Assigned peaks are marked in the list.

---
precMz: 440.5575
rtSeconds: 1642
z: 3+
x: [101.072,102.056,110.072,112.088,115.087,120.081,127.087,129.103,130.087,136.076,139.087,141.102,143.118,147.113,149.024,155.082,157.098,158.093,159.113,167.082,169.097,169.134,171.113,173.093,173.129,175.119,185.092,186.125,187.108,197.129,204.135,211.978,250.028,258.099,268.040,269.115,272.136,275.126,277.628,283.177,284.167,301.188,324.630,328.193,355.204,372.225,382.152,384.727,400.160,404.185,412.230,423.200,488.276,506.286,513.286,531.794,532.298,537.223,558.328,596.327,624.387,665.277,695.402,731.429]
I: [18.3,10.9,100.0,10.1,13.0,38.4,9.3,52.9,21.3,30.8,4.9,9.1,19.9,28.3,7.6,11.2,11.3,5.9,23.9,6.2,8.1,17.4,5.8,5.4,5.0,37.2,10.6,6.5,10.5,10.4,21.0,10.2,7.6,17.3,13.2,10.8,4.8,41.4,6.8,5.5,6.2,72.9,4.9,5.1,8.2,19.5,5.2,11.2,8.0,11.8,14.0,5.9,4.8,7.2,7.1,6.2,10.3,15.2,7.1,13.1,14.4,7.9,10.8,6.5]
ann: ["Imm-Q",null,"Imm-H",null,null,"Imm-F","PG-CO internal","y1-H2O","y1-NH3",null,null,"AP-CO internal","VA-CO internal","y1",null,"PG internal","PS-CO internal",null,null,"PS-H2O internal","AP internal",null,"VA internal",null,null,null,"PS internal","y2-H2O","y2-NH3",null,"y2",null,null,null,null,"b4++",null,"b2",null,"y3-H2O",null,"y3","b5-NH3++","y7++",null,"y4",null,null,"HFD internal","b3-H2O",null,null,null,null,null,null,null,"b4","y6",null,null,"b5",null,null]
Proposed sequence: HHFDQPSVAPGK
Certainty: 99%
Could also be: -
Modified residues: none
Theoretical neutral mass: 1318.6418 Da
Backbone bonds with an ion: 8 of 11
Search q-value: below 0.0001
Order taken from the database: F3-D4, S7-V8

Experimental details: This one is from Homo sapiens. Peptides were produced with trypsin as the protease. How were the spectra acquired? On Q Exactive, using HCD.